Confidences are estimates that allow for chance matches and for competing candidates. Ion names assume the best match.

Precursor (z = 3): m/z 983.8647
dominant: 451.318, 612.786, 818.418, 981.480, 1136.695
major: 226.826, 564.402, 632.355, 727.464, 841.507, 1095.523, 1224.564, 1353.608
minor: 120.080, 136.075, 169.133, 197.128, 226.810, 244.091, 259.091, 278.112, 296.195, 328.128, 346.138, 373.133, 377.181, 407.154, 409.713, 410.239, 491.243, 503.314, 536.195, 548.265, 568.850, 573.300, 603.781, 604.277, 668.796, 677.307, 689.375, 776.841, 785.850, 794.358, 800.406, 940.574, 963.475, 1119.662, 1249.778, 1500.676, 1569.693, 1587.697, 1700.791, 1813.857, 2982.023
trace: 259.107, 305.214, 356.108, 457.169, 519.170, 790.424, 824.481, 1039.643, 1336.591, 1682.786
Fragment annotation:
- imm F, 120.080
- imm Y, 136.075
- int. PV-CO, 169.133
- int. PV, 197.128
- int. NE, 244.091
- int. EE, 259.091
- int. YN, 278.112
- int. PVV, 296.195
- tag ion, 305.214
- int. NEE, 373.133
- int. VNY, 377.181
- int. EYN, 407.154
- int. PVVN, 410.239
- y1, 451.318
- b2, 503.314
- int. EYNE, 536.195
- y2, 564.402
- y7++, 568.850
- int. PVVNY, 573.300
- b3, 632.355
- b4, 689.375
- y3, 727.464
- a5, 790.424
- b5-H2O, 800.406
- b5, 818.418
- y4-NH3, 824.481
- y4, 841.507
- y5, 940.574
- b6-H2O, 963.475
- b6, 981.480
- y6, 1039.643
- b7, 1095.523
- y7-NH3, 1119.662
- y7, 1136.695
- b8, 1224.564
- y8, 1249.778
- b9-NH3, 1336.591
- b9, 1353.608
- b10, 1500.676
- b11-H2O, 1569.693
- b11, 1587.697
- b12-H2O, 1682.786
- b12, 1700.791
Best candidate: (+304.21)-PTEGEYNEEFSLLPVVNYLK(+304.21), very strong, 99%
Modifications: a TMTpro tag on the N-terminus and a TMTpro tag on K20
Formula: C124[13C]14H211N25[15N]4O41
Calculated monoisotopic mass: 2948.5668 Da
Precursor mass error: +1.8 ppm
Explained intensity: 77%
Bonds covered: 18 of 19
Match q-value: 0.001
Precursor neutral mass: 2948.572 Da
Stretches of unproven order: P1-T2

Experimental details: Digestion of the proteins employed trypsin. Acquisition instrument: Orbitrap Fusion Lumos.